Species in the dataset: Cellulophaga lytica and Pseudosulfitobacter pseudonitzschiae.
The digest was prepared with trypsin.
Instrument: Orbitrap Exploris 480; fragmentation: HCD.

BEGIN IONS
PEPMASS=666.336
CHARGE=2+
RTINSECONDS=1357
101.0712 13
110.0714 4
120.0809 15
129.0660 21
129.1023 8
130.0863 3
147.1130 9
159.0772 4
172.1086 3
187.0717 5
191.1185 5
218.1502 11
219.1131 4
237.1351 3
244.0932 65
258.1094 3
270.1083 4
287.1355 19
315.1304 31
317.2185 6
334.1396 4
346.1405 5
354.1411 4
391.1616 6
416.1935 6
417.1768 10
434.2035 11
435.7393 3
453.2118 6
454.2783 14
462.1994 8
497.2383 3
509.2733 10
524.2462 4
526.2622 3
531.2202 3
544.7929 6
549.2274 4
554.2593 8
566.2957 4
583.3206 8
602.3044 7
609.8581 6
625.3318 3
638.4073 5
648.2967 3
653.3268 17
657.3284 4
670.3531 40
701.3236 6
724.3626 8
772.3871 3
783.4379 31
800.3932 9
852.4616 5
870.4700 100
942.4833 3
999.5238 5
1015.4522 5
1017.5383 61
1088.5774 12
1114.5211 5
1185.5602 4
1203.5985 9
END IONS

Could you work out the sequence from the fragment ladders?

Given a precursor m/z of 666.336 and a charge of 2+, the neutral mass equals 1330.657 Da.

y-ion series, C-terminus onward, starting at 19.018 (water plus a proton):
y1 147.1130: +128.0952 = K
y2 218.1502: +71.0372 = A
y3 317.2185: +99.0683 = V
y4 454.2783: +137.0598 = H
y5 583.3206: +129.0423 = E
y6 670.3531: +87.0325 = S
y7 783.4379: +113.0848 = L/I
y8 870.4700: +87.0321 = S
y9 1017.5383: +147.0683 = F
y10 1088.5774: +71.0391 = A
y11 1203.5985: +115.0211 = D
Step from the final y ion to the whole peptide (MH+): 128.07 = possibly Q, or A + G (order not shown)

b series, read from the N-terminus, starting from a proton (1.007):
b ion 129.0660: +128.0587 = possibly Q, or A + G (order not shown)
b ion 244.0932: +115.0272 = D
b ion 315.1304: +71.0372 = A
b ion 462.1994: +147.0690 = F
b ion 549.2274: +87.0280 = S
b ion 1015.4522: +466.2248 = a gap (residues unknown)
b ion 1114.5211: +99.0689 = V
b ion 1185.5602: +71.0391 = A
(MH+ - H2O) less the final b ion: 128.09 = K

These steps get as far as {128.0587}DAFSLSEHVAK, leaving the gaps open. I and L are not distinguished.

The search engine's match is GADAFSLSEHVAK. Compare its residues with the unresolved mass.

128.0587 Da is GA, whose residues add up to 128.059.
The peptide's calculated mass is 1330.652 Da.

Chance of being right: 0.99
Peak assignments:
m/z 101.07: a2
m/z 110.07: imm(H)
m/z 120.08: imm(F)
m/z 129.07: b2
m/z 129.10: y1-18
m/z 130.09: y1-17
m/z 147.11: y1
m/z 159.08: int. AD-28
m/z 187.07: int. AD
m/z 191.12: int. AF-28
m/z 218.15: y2
m/z 219.11: int. AF
m/z 237.14: int. HV
m/z 244.09: b3
m/z 258.11: int. ADA
m/z 287.14: a4
m/z 315.13: b4
m/z 317.22: y3
m/z 334.14: int. DAF
m/z 354.14: int. SEH
m/z 434.20: a5
m/z 435.74: y8^2
m/z 453.21: int. SEHV
m/z 454.28: y4
m/z 462.20: b5
m/z 509.27: y9^2
m/z 531.22: b6-18
m/z 544.79: y10^2
m/z 549.23: b6
m/z 566.30: y5-17
m/z 583.32: y5
m/z 602.30: y11^2
m/z 653.33: y6-17
m/z 657.33: parent-18^2
m/z 670.35: y6
m/z 783.44: y7
m/z 852.46: y8-18
m/z 870.47: y8
m/z 999.52: y9-18
m/z 1015.45: b10
m/z 1017.54: y9
m/z 1088.58: y10
m/z 1114.52: b11
m/z 1185.56: b12
m/z 1203.60: y11